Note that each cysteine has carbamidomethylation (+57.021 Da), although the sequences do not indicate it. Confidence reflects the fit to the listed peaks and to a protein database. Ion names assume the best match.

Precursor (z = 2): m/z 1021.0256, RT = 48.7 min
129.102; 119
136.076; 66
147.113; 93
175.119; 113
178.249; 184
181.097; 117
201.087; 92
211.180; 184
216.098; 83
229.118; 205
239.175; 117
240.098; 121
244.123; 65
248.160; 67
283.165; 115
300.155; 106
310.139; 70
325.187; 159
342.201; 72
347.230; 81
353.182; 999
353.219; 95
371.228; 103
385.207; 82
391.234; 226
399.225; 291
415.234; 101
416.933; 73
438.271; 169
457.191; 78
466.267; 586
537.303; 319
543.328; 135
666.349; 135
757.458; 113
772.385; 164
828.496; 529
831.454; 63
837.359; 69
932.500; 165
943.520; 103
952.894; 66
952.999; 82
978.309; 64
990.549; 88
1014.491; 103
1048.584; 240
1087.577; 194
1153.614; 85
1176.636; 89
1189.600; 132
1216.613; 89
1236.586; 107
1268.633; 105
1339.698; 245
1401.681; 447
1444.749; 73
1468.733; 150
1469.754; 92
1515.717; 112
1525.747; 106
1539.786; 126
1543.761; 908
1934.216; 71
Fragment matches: y1 (175.119), b2 (229.118), ELG internal (300.155), b3 (342.201), a4 (371.228), b4 (399.225), PTEE internal (457.191), y7 (757.458), y15 2+ (772.385), y8 (828.496), y9 (943.520), y11 (1087.577), y12 (1216.613), y15-H2O (1525.747), y15 (1543.761)
Candidate peptides:
- VELGVPTEESGN[Deamidated]AGLLAIDR (firm)
Molecular formula: C87H145N23O33; Matched intensity: 30%; Bond coverage: 10 of 19; Order taken from the database: V1-E2, P6-E8, S10-G11, G14-D19

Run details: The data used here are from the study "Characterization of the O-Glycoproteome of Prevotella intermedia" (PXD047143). Biological source: Prevotella intermedia ATCC 25611 = DSM 20706. The sample: strain: ATCC 25611. The digest was prepared with trypsin. Measured on Orbitrap Fusion Lumos.